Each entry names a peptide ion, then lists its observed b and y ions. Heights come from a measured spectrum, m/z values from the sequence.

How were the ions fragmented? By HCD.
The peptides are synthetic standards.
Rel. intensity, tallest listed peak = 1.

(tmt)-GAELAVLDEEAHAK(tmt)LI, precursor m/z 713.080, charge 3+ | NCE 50
(287.192, 0.12) "b1+"
(358.229, 0.20) "b2+"
(405.774, 0.01) "y5++"
(487.271, 1.00) "b3+"
(600.355, 0.86) "b4+"
(602.444, 0.13) "y3+"
(671.393, 0.95) "b5+"
(673.481, 0.14) "y4+"
(770.461, 0.24) "b6+"
(810.540, 0.03) "y5+"
(881.577, 0.01) "y6+"
(883.545, 0.03) "b7+"
(998.572, 0.07) "b8+"
(1127.615, 0.02) "b9+"
(1256.657, 0.01) "b10+"

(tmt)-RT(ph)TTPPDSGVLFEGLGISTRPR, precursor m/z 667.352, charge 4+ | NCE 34
(175.119, 0.08) "y1+"
(193.639, 0.03) "b1++"
(214.640, 0.02) "y3++"
(272.172, 0.13) "y2+"
(284.146, 0.44) "b2++"
(308.680, 0.02) "y5++"
(334.670, 0.08) "b3++"
(385.194, 0.22) "b4++"
(386.271, 0.02) "b1+"
(393.733, 0.05) "y7++"
(450.275, 0.03) "y8++"
(478.785, 0.32) "y9++"
(529.320, 0.03) "y4+"
(539.760, 0.16) "b7++"
(543.307, 0.10) "y10++"
(600.992, 0.09) "y17+++"
(611.787, 0.12) "b9++"
(616.353, 0.11) "y5+"
(616.841, 0.23) "y11++"
(633.343, 0.97) "y18+++"
(661.321, 0.26) "b10++"
(673.383, 0.28) "y12++"
(717.863, 0.17) "b11++"
(722.917, 0.04) "y13++"
(729.437, 0.03) "y6+"
(769.381, 0.18) "b4+"
(786.458, 0.12) "y7+"
(791.397, 0.05) "b12++"
(794.944, 0.56) "y15++"
(852.457, 0.20) "y16++"
(855.919, 0.03) "b13++"
(884.429, 0.07) "b14++"
(900.984, 0.42) "y17++"
(949.510, 1.00) "y18++"
(956.564, 0.05) "y9+"
(1000.034, 0.06) "y19++"
(1050.558, 0.10) "y20++"

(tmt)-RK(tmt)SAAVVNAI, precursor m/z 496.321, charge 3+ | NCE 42
(132.102, 0.28) "y1+"
(203.139, 0.13) "y2+"
(372.268, 0.01) "b2++"
(386.271, 0.02) "b1+"
(415.784, 0.01) "b3++"
(451.303, 0.13) "b4++"
(486.821, 0.83) "b5++"
(536.356, 1.00) "b6++"
(585.890, 0.36) "b7++"
(642.911, 0.64) "b8++"
(657.393, 0.01) "y7+"
(678.430, 0.02) "b9++"
(972.635, 0.05) "b5+"
(1071.704, 0.04) "b6+"
(1170.772, 0.01) "b7+"

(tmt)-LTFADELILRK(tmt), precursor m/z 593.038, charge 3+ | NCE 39
(266.692, 0.02) "y2++"
(323.234, 0.03) "y3++"
(343.254, 0.23) "b1+"
(376.276, 0.30) "y1+"
(379.776, 0.04) "y4++"
(436.318, 0.47) "y5++"
(444.302, 0.11) "b2+"
(500.839, 1.00) "y6++"
(532.377, 0.02) "y2+"
(558.353, 0.03) "y7++"
(591.370, 0.11) "b3+"
(645.461, 0.03) "y3+"
(662.407, 0.09) "b4+"
(667.406, 0.11) "y9++"
(701.419, 0.06) "b10++"
(717.930, 0.34) "y10++"
(758.545, 0.02) "y4+"
(777.434, 0.45) "b5+"
(871.629, 0.02) "y5+"
(906.477, 0.27) "b6+"
(1000.672, 0.02) "y6+"
(1019.561, 0.11) "b7+"
(1115.699, 0.02) "y7+"
(1132.645, 0.03) "b8+"
(1186.736, 0.02) "y8+"

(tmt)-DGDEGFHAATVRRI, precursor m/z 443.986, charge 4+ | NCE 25
(308.523, 0.36) "y8+++"
(345.197, 0.03) "b1+"
(357.545, 0.11) "y9+++"
(358.232, 0.06) "y6++"
(376.553, 0.46) "y10+++"
(393.751, 0.47) "y7++"
(402.219, 0.05) "b2+"
(419.567, 0.85) "y11+++"
(462.280, 0.84) "y8++"
(476.916, 0.03) "y13+++"
(494.222, 0.08) "b7++"
(517.246, 1.00) "b3+"
(529.741, 0.01) "b8++"
(535.815, 0.16) "y9++"
(564.325, 0.25) "y10++"
(628.847, 0.03) "y11++"
(646.288, 0.19) "b4+"
(703.310, 0.28) "b5+"
(714.871, 0.02) "y13++"
(850.378, 0.10) "b6+"

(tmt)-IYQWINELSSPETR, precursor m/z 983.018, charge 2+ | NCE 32
(175.119, 0.28) "y1+"
(276.167, 0.42) "y2+"
(343.254, 1.00) "b1+"
(502.262, 0.28) "y4+"
(506.318, 0.48) "b2+"
(589.294, 0.15) "y5+"
(634.376, 0.57) "b3+"
(676.326, 0.18) "y6+"
(789.410, 0.30) "y7+"
(820.456, 0.71) "b4+"
(933.540, 0.36) "b5+"
(1032.496, 0.49) "y9+"
(1047.583, 0.18) "b6+"
(1176.625, 0.28) "b7+"
(1289.709, 0.21) "b8+"
(1331.659, 0.44) "y11+"
(1376.741, 0.23) "b9+"
(1459.718, 0.31) "y12+"
(1463.773, 0.13) "b10+"
(1622.781, 0.61) "y13+"
(1689.869, 0.04) "b12+"
(1790.916, 0.05) "b13+"

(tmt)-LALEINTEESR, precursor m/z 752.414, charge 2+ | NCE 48
(175.119, 0.71) "y1+"
(262.151, 1.00) "y2+"
(343.254, 0.97) "b1+"
(391.194, 0.24) "y3+"
(414.291, 0.91) "b2+"
(520.236, 0.06) "y4+"
(527.375, 0.49) "b3+"
(621.284, 0.06) "y5+"
(656.418, 0.77) "b4+"
(735.327, 0.04) "y6+"
(769.502, 0.12) "b5+"
(848.411, 0.10) "y7+"
(883.545, 0.07) "b6+"
(977.453, 0.03) "y8+"
(984.593, 0.01) "b7+"
(1090.537, 0.03) "y9+"
(1161.575, 0.05) "y10+"
(1329.710, 0.02) "b10+"

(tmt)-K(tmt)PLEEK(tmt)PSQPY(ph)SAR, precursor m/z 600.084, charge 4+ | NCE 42
(175.119, 1.00) "y1+"
(246.156, 0.08) "y2+"
(294.218, 0.86) "b1++"
(333.188, 0.10) "y3+"
(337.139, 0.14) "y5++"
(342.744, 0.05) "b2++"
(399.286, 0.11) "b3++"
(463.807, 0.24) "b4++"
(471.641, 0.40) "b6+++"
(493.211, 0.05) "y8++"
(528.329, 0.29) "b5++"
(533.002, 0.22) "b8+++"
(575.689, 0.58) "b9+++"
(587.428, 0.41) "b1+"
(671.840, 0.11) "y9++"
(673.271, 0.83) "y5+"
(689.049, 0.06) "b11+++"
(706.958, 0.19) "b6++"
(718.060, 0.06) "b12+++"
(741.739, 0.21) "b13+++"
(863.029, 0.08) "b9++"
(905.951, 0.41) "y13++"
(985.414, 0.58) "y8+"

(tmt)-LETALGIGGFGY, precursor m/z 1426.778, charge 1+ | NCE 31
(343.254, 0.11) "b1+"
(386.171, 0.01) "y3+"
(472.297, 0.23) "b2+"
(500.214, 0.01) "y5+"
(573.345, 0.31) "b3+"
(613.298, 0.01) "y6+"
(644.382, 0.70) "b4+"
(670.320, 0.02) "y7+"
(757.466, 0.60) "b5+"
(783.404, 0.03) "y8+"
(814.487, 1.00) "b6+"
(927.571, 0.49) "b7+"
(984.593, 0.22) "b8+"
(1041.614, 0.22) "b9+"
(1188.683, 0.14) "b10+"
(1245.704, 0.07) "b11+"

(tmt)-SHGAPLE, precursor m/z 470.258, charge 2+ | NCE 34
(148.060, 0.04) "y1+"
(261.145, 0.10) "y2+"
(291.664, 0.55) "b4++"
(317.202, 0.04) "b1+"
(340.190, 0.20) "b5++"
(358.197, 0.30) "y3+"
(396.732, 0.06) "b6++"
(454.261, 0.06) "b2+"
(511.283, 0.26) "b3+"
(582.320, 1.00) "b4+"
(792.457, 0.02) "b6+"